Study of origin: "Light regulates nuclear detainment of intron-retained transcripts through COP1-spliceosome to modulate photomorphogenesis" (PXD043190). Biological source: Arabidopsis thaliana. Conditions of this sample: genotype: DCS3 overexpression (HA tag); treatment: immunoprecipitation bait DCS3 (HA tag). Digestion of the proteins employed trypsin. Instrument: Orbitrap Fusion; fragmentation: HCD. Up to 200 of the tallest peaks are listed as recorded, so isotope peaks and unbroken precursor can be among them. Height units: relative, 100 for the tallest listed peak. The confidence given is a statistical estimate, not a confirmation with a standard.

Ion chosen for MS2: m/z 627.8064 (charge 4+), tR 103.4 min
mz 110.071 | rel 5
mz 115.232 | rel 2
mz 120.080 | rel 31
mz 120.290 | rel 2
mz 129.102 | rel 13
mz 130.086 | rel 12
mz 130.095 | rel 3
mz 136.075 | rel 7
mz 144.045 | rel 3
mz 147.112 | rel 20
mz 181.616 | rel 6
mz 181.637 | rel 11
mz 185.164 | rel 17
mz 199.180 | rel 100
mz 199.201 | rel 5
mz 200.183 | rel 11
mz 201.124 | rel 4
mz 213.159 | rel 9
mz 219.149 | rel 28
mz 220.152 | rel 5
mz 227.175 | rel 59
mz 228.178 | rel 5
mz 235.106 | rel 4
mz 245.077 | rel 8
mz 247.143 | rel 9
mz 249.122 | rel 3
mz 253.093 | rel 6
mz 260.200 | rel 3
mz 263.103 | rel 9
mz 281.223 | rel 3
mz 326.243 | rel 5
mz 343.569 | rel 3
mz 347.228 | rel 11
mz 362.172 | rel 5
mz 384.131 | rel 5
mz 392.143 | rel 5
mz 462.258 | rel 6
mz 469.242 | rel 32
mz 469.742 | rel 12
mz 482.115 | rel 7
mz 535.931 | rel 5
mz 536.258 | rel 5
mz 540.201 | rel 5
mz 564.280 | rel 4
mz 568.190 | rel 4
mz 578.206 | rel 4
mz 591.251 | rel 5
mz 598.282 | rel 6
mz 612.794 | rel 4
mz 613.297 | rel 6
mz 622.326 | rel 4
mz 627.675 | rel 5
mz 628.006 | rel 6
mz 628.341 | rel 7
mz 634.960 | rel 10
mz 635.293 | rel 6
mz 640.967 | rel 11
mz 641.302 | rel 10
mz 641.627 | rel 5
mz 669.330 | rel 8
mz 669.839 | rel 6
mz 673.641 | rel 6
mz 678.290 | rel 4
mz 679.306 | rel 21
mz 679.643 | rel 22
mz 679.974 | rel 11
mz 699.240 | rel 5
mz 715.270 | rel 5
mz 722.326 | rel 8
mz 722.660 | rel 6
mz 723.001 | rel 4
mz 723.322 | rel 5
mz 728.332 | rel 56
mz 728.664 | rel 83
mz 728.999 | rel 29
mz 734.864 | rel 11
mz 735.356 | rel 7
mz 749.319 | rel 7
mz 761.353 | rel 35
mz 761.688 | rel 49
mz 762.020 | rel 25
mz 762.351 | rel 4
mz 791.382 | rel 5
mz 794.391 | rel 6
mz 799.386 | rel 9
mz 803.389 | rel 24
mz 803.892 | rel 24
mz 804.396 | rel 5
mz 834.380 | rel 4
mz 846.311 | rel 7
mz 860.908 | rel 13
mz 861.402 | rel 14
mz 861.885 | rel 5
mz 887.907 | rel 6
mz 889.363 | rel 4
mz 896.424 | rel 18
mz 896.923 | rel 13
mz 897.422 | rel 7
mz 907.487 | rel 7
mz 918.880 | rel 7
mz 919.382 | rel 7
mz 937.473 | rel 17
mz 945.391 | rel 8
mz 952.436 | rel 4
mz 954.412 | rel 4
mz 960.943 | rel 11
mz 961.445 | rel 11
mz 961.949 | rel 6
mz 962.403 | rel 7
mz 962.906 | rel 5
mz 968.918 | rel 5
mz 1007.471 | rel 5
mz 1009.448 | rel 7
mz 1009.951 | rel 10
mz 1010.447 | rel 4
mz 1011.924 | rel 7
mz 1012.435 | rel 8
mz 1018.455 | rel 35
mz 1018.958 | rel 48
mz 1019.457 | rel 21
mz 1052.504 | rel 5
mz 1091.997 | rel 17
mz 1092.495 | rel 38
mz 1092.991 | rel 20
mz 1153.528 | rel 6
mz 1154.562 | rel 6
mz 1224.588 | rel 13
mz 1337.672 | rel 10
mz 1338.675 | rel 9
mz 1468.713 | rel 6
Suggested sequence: ILVFDEADHMLATDGFRDDSLK (confidence 99%)
Explained intensity: 80%
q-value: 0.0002
Neutral mass: 2507.196 Da
Fragment matches: 110.071 imm H, 120.080 imm F, 129.102 y1-H2O, 130.086 y1-NH3, 147.112 y1, 185.164 internal-LV-CO, 199.180 a2, 200.183 a2 M+1, 201.124 internal-SL, 213.159 internal-LV, 219.149 internal-VF-CO, 220.152 internal-VF-CO M+1, 227.175 b2, 228.178 b2 M+1, 235.106 internal-FD-CO, 245.077 internal-DE, 247.143 internal-VF, 253.093 internal-DH, 260.200 y2, 263.103 internal-FD, 326.243 b3, 347.228 y3, 362.172 internal-VFD, 462.258 y4, 469.242 y8^2, 469.742 y8^2 M+1, 535.931 y14^3, 612.794 y11^2, 613.297 y11^2 M+1, 640.967 y17^3, 641.302 y17^3 M+1, 669.330 y12^2, 679.306 y18^3, 679.643 y18^3 M+1, 679.974 y18^3 M+2, 728.332 y19^3, 728.664 y19^3 M+1, 728.999 y19^3 M+2, 734.864 y13^2, 761.353 y20^3, 761.688 y20^3 M+1, 762.020 y20^3 M+2, 762.351 y20^3 M+3, 794.391 y14-H2O^2, 803.389 y14^2, 803.892 y14^2 M+1, 804.396 y14^2 M+2, 860.908 y15^2, 861.402 y15^2 M+1, 887.907 y16-NH3^2, 896.424 y16^2, 896.923 y16^2 M+1, 897.422 y16^2 M+2, 937.473 y8, 952.436 y17-NH3^2, 960.943 y17^2, 961.445 y17^2 M+1, 961.949 y17^2 M+2, 1009.448 y18-H2O^2, 1009.951 y18-NH3^2, 1010.447 y18-NH3^2 M+1, 1018.455 y18^2, 1018.958 y18^2 M+1, 1019.457 y18^2 M+2, 1052.504 y9, 1091.997 y19^2, 1092.495 y19^2 M+1, 1092.991 y19^2 M+2, 1153.528 y10, 1224.588 y11, 1337.672 y12, 1338.675 y12 M+1, 1468.713 y13